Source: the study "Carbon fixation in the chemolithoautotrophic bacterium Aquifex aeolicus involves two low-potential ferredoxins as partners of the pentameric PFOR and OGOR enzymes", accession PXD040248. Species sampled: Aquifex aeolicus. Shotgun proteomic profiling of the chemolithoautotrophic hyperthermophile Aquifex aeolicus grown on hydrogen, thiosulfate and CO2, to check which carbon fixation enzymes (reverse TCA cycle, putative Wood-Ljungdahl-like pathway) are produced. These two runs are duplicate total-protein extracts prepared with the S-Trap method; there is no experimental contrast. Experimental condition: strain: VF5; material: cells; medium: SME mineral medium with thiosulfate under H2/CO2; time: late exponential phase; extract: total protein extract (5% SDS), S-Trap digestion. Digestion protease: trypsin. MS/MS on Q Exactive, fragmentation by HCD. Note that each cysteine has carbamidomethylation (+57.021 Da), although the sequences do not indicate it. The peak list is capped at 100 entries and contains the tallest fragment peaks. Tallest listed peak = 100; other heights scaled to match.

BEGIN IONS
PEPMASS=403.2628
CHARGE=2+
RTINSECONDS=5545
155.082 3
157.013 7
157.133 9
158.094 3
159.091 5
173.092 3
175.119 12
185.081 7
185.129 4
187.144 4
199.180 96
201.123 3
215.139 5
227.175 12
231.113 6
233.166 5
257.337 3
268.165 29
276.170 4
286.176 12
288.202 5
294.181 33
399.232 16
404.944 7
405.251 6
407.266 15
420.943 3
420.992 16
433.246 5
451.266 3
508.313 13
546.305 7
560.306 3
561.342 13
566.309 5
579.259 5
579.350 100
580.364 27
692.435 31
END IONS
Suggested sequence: LIATLFK
Est. probability: 99%
Competing matches: n/a
PTMs: none
Taxon: Aquifex aeolicus
Measured neutral mass: 804.511 Da
Residues the ladder does not order: F6-K7
Peak identities: 155.082 (internal AT-H2O); 157.133 (internal IA-CO); 173.092 (internal AT); 185.129 (internal IA); 187.144 (internal TL-CO); 199.180 (a2); 215.139 (internal TL); 227.175 (b2); 268.165 (internal IAT-H2O); 276.170 (y2-H2O); 286.176 (internal IAT); 294.181 (y2); 407.266 (y3); 433.246 (internal ATLF); 508.313 (y4); 561.342 (y5-H2O); 579.350 (y5); 692.435 (y6)